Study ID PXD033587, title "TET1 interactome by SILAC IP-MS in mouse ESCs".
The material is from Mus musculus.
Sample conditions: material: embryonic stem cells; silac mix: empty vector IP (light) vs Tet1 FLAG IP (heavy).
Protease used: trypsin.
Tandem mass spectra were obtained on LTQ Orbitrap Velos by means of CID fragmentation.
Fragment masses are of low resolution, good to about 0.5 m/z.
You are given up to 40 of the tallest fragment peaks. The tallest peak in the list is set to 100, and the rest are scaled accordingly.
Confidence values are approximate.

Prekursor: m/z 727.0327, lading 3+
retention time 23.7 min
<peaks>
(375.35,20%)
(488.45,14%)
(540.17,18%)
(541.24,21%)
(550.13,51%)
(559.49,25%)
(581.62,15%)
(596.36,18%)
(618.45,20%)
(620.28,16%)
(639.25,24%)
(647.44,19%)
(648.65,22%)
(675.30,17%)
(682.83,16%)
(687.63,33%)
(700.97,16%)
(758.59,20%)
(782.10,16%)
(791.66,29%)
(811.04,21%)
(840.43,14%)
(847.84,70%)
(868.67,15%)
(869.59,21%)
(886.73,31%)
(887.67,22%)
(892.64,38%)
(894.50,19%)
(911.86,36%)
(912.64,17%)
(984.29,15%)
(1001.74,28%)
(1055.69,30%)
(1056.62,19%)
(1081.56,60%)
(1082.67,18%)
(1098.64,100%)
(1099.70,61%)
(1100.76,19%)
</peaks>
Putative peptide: [Formyl]-EAEKLESEHPDQAQAILSR
Reliability: high, 85%
Modifications: formylation on the N-terminus
Calculated mass: 2178.0553 Da
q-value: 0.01
From protein: Spectrin beta chain, non-erythrocytic 1 (Sptbn1, Q62261)
Protein positions: 1018-1036
Species: Mus musculus
Measured neutral mass: 2178.076 Da
Order taken from the database: E1-E3, L5-S7, L17-R19
Marked peaks: 375.35 is y3+, 488.45 is y4+, 559.49 is y5+, 687.63 is y6+, 758.59 is y7+, 886.73 is y8+, 1001.74 is y9+, 1098.64 is y10+, 550.13 is y10++, 618.45 is y11++, 682.83 is y12++, 847.84 is y15++, 911.86 is y16++, 1081.56 is b9+, 647.44 is b11++, 811.04 is b14++, 868.67 is y8-H2O+, 869.59 is y8-NH3+, 887.67 is y8+ iso1, 1082.67 is b9+ iso1, 1099.70 is y10+ iso1